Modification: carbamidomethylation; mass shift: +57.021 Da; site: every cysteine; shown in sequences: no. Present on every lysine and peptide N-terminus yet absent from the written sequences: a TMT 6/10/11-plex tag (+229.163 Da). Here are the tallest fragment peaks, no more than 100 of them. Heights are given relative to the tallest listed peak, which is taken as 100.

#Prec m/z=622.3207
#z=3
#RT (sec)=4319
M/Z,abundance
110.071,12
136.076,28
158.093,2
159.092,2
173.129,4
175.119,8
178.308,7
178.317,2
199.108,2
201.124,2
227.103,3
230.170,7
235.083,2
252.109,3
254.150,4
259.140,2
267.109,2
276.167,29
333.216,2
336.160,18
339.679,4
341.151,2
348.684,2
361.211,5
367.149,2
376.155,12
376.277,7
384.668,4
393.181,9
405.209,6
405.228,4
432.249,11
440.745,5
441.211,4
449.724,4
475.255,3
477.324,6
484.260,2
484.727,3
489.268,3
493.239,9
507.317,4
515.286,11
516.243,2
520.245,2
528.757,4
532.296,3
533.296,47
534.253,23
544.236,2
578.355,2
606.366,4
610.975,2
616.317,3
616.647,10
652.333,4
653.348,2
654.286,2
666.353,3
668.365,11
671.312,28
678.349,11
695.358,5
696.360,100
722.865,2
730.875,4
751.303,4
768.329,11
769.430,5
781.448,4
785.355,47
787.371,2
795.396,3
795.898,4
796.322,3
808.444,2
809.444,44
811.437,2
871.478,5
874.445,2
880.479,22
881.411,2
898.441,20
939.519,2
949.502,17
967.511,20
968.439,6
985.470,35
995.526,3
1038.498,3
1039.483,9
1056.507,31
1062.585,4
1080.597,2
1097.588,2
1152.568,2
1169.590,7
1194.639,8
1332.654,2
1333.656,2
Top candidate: MATYLASLNHEETR (very high)
PTMs: only the fixed ones
Formula: C77[13C]4H130N21[15N]O26S
Calculated mass: 1863.9352 Da
Error: +2.7 ppm
Share of listed intensity explained: 85%
Backbone bonds with an ion: 13 of 13
Order not fixed by the main ion series: none
Identified fragments:
110.071  immonium H
136.076  immonium Y
158.093  y1-NH3
173.129  int. SL-CO
175.119  y1
201.124  int. SL
230.170  intact tag
252.109  int. NH
259.140  y2-NH3
267.109  int. HE
276.167  y2
333.216  a1
336.160  y5 2+
361.211  b1
384.668  y6-NH3 2+
393.181  y6 2+
405.209  y3
432.249  b2
441.211  y7-NH3 2+
449.724  y7 2+
484.727  y8-NH3 2+
493.239  y8 2+
515.286  b3-H2O
516.243  y4-H2O
520.245  y9-NH3 2+
528.757  y9 2+
533.296  b3
534.253  y4
616.317  precursor-H2O 3+
616.647  precursor-NH3 3+
654.286  y5-NH3
666.353  b10 2+
668.365  a4
671.312  y5
678.349  b4-H2O
696.360  b4
730.875  b11 2+
768.329  y6-NH3
781.448  a5
785.355  y6
795.396  b12 2+
795.898  b12 2+ isotope
809.444  b5
880.479  b6
881.411  y7-NH3
898.441  y7
939.519  a7
949.502  b7-H2O
967.511  b7
968.439  y8-NH3
985.470  y8
1038.498  y9-H2O
1039.483  y9-NH3
1056.507  y9
1062.585  b8-H2O
1080.597  b8
1152.568  y10-NH3
1169.590  y10
1194.639  b9
1332.654  y11
1333.656  y11 isotope
Likely interfering peptide: LTYYTPEYETK [z=3] - y1 376.277, y2 477.324, y3 606.366, y4 769.430, b5 871.478, y6 995.526

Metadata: This sample is of Arabidopsis thaliana origin. The sample: strain: Col-4; material: seedlings; genotype: wild type; medium: half-strength Murashige and Skoog, 1% sucrose, agar; fraction: 5. Proteins were cut into peptides with trypsin. Acquisition: HCD on Orbitrap Fusion Lumos.